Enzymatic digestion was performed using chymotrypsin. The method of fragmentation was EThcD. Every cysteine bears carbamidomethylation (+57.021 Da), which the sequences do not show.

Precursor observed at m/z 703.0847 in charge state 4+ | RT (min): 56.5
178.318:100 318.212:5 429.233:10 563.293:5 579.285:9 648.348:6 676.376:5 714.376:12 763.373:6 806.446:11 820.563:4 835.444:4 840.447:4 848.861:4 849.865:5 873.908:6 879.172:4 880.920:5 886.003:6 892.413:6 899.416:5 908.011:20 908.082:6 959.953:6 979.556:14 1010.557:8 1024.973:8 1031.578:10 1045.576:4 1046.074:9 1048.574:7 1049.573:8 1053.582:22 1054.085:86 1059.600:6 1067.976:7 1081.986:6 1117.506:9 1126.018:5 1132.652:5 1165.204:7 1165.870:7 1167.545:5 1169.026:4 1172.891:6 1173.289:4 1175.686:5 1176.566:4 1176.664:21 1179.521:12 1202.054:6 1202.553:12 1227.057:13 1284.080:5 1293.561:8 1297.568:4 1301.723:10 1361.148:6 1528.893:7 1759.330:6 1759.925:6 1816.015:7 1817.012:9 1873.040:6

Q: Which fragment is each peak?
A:
  563.293 z5
  676.376 z6
  880.920 z15^2
  959.953 z17^2
  1081.986 z19^2
  1117.506 z20^2
  1297.568 z23^2
  908.082 z24^3
  318.212 c3
  648.348 c6
  763.373 c7
  892.413 c8
  1179.521 c11
  1293.561 c12
  848.861 c15^2
  1067.976 c19^2
  1284.080 c23^2

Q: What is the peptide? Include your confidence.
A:
#1 AKTCVADESAENCDKSLHTLFGDKL | 0.99

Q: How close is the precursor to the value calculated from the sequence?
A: From the calculated m/z, 703.0837, an error of +1.4 ppm follows.